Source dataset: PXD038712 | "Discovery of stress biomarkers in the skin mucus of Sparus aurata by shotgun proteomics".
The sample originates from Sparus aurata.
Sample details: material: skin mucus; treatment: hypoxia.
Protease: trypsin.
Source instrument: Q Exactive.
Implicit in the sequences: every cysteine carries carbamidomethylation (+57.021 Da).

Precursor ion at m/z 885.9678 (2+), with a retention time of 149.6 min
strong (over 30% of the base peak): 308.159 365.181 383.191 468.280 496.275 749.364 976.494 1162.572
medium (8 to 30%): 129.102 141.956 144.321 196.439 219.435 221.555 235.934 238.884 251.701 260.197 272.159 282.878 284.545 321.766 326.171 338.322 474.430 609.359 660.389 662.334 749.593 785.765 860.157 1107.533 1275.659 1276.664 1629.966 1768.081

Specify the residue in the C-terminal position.
Lysine (K)

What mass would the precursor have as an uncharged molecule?
1769.921 Da, which is the difference m/z − 1.00728 multiplied by 2.

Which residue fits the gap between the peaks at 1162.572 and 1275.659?
A residue mass of 113.084, that of leucine or isoleucine (L/I), matches the observed gap of 113.087.

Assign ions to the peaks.
260.197 -> y2+ +LK, 662.334 -> y6+, 749.364 -> y7+ +S, 976.494 -> y9+ +NL, 1162.572 -> y10+ +W, 1275.659 -> y11+ +L, 326.171 -> b3+ +[Gln->pyro-Glu]-QIT, 383.191 -> b4+ +G, 496.275 -> b5+ +L, 609.359 -> b6+ +L, 129.102 -> y1-H2O+, 308.159 -> b3-H2O+, 365.181 -> b4-H2O+, 468.280 -> a5+, 272.159 -> internal-ITG, 1276.664 -> y11+ iso1

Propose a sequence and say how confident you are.
#1 [Gln->pyro-Glu]-QITGLLWNLSSADELK 99%

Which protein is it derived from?
Plakophilin 1 (PKP1, A0A671YI06), residues 350 to 365.

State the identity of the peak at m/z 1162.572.
The ion y10+ gives the peak at m/z 1162.572; it corresponds to the last 10 residues (WNLSSADELK), charge 1+.

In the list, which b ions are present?
b3, b4, b5 and b6.

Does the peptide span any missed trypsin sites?
No, none.